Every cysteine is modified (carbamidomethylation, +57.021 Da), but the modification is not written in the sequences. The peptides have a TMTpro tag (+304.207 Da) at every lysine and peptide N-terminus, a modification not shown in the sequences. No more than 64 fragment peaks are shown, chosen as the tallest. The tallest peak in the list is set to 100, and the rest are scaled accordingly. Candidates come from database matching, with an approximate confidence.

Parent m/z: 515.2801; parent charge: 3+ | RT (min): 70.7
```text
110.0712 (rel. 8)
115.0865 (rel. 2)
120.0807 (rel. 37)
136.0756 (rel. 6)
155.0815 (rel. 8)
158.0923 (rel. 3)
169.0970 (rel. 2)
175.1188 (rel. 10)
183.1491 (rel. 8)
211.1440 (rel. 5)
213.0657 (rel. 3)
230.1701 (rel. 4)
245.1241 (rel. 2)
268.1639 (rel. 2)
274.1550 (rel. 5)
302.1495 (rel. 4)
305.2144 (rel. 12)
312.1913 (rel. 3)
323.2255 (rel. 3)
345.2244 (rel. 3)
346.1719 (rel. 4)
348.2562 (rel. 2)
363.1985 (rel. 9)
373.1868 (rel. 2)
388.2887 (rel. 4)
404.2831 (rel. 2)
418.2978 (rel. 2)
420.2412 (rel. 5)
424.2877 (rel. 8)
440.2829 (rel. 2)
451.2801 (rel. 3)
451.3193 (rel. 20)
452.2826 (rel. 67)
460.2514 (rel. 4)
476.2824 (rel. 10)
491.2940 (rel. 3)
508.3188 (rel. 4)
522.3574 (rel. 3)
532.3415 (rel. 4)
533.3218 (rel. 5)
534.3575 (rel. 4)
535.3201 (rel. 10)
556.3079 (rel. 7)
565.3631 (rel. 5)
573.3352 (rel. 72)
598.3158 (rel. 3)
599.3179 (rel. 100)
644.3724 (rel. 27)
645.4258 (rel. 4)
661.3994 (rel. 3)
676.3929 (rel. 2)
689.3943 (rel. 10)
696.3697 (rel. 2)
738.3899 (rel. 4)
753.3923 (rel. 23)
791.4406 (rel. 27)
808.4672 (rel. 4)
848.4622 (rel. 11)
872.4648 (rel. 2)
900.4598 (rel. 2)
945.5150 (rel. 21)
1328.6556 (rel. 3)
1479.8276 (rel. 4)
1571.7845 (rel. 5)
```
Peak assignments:
175.1188 y1 +R
363.1985 y3 +TS
476.2824 y4 +L
573.3352 y5 +P
644.3724 y6 +A
791.4406 y7 +F
848.4622 y8 +G
945.5150 y9 +P
452.2826 b1 +F
599.3179 b2 +M[Oxidation]
696.3697 b3 +P
753.3923 b4 +G
900.4598 b5 +F
158.0923 y1-NH3
245.1241 y2-NH3
346.1719 y3-NH3
556.3079 y5-NH3
535.3201 b2-CH4SO
689.3943 b4-CH4SO
424.2877 a1
872.4648 a5
155.0815 int(PG)
169.0970 int(AP)
183.1491 int(PL-CO)
211.1440 int(PL)
302.1495 int(PGF)
312.1913 int(PLT)
373.1868 int(PGFA)
120.0807 immonium F
305.2144 tag ion
Peptide call: FM[Oxidation]PGFAPLTSR
Match confidence: 0.99
PTMs: oxidation on M2
Molecular formula: C65[13C]7H111N15[15N]2O18S
Calculated monoisotopic mass: 1542.8189 Da
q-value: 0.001
Observed mass: 1542.818 Da

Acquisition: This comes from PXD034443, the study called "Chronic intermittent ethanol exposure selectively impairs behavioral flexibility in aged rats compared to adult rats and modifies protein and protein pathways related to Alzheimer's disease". The sample was taken from Rattus norvegicus. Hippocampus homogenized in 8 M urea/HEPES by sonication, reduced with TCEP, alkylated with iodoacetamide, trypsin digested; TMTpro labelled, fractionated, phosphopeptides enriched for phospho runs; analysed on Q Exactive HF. Experimental condition: material: hippocampus; time: young adult (8 weeks old at start); tmt mix: ethanol gavage and water gavage rats; fraction: 23. The sample was digested using trypsin. Instrument of acquisition: Q Exactive HF.